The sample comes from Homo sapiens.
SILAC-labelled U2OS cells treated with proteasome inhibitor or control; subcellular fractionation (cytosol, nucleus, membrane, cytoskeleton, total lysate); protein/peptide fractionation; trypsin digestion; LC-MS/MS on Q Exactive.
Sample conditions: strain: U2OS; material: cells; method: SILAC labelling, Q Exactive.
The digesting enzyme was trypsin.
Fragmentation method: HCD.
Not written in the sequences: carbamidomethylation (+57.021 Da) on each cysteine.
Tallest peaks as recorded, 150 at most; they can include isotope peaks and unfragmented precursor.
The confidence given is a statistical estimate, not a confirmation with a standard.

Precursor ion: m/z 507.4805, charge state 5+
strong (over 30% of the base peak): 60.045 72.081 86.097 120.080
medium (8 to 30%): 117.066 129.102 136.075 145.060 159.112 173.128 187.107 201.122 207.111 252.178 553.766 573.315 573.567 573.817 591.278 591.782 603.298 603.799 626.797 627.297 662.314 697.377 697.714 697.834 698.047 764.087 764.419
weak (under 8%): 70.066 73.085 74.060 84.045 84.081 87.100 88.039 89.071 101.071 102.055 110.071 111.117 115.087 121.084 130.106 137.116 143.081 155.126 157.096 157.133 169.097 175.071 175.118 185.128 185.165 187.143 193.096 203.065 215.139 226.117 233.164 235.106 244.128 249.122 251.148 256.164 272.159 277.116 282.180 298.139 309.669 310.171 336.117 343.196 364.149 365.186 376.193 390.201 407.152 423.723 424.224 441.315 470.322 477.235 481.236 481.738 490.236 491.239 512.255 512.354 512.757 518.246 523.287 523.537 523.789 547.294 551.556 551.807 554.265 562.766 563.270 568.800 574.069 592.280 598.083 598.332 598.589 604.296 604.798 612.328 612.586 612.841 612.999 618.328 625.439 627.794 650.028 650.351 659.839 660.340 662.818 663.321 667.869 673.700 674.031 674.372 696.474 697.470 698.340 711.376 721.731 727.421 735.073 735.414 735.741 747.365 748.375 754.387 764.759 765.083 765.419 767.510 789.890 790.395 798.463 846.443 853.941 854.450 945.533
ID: SGVSLAALKKALAAAGYDVEKNNSR, probability 0.99
Calculated monoisotopic mass: 2532.3660 Da
Error: +0.0 ppm
Matched intensity: 70%
Order not fixed by the main ion series: S1-G2, A11-L12, N23-S24
Assignments:
175.118	y1
376.193	y3
490.236	y4
618.328	y5
309.669	y5 2+
747.365	y6
846.443	y7
423.723	y7 2+
481.236	y8 2+
562.766	y9 2+
591.278	y10 2+
626.797	y11 2+
662.314	y12 2+
697.834	y13 2+
789.890	y15 2+
853.941	y16 2+
612.328	y17 3+
650.028	y18 3+
673.700	y19 3+
697.377	y20 3+
735.073	y21 3+
764.087	y22 3+
145.060	b2
244.128	b3
365.186	y6-H2O 2+
553.766	y9-H2O 2+
226.117	b3-H2O
60.045	a1
117.066	a2
115.087	internal-AA-CO
129.102	internal-GV-CO
143.081	internal-AA
157.096	internal-GV
157.133	internal-LA-CO
159.112	internal-VS-CO
169.097	internal-VS-H2O
173.128	internal-SL-CO
185.128	internal-LA
187.107	internal-VS
201.122	internal-SL
256.164	internal-LAA
272.159	internal-SLA
336.117	internal-GYD
343.196	internal-SLAA
407.152	internal-AGYD
441.315	internal-ALKK
72.081	V immonium
84.045	E-H2O immonium
84.081	K-NH3 immonium
86.097	L/I immonium
88.039	D immonium
102.055	E immonium
136.075	Y immonium
73.085	V immonium isotope
87.100	L/I immonium isotope
130.106	internal-GV-CO isotope
310.171	y5 2+ isotope
424.224	y7 2+ isotope
481.738	y8 2+ isotope
491.239	y4 isotope
554.265	y9-H2O 2+ isotope
563.270	y9 2+ isotope
591.782	y10 2+ isotope
592.280	y10 2+ 2nd isotope
627.297	y11 2+ isotope
627.794	y11 2+ 2nd isotope
662.818	y12 2+ isotope
663.321	y12 2+ 2nd isotope
674.031	y19 3+ isotope
697.714	y20 3+ isotope
698.047	y20 3+ 2nd isotope
698.340	y13 2+ isotope
735.414	y21 3+ isotope
748.375	y6 isotope
764.419	y22 3+ isotope
764.759	y22 3+ 2nd isotope
790.395	y15 2+ isotope
854.450	y16 2+ isotope